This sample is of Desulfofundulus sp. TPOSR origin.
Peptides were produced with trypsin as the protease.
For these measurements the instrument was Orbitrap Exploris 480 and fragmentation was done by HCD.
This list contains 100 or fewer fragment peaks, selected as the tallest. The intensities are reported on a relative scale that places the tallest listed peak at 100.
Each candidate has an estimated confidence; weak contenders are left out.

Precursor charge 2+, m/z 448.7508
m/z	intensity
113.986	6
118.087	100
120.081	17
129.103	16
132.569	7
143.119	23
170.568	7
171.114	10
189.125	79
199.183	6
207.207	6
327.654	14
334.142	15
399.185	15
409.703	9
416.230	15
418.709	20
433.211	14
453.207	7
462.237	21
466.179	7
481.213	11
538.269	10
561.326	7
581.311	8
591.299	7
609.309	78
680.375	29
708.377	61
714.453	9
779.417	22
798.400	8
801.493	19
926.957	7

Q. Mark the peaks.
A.
118.087	y1
120.081	Imm-F
171.114	y2-H2O
189.125	y2
334.142	FAD internal
433.211	ADFV internal
462.237	b4
481.213	FADF internal
581.311	a5
591.299	b5-H2O
609.309	b5
708.377	b6
779.417	b7

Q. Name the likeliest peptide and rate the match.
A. KFADFVAV
Reliability: near certain, 98%
Close rivals: none

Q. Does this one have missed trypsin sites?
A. 1 skipped, after K1.

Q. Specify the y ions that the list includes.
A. y1 and y2.

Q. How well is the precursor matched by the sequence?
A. Theory gives m/z 448.7475; the error is then +7.5 ppm.

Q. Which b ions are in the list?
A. b4, b5, b6 and b7.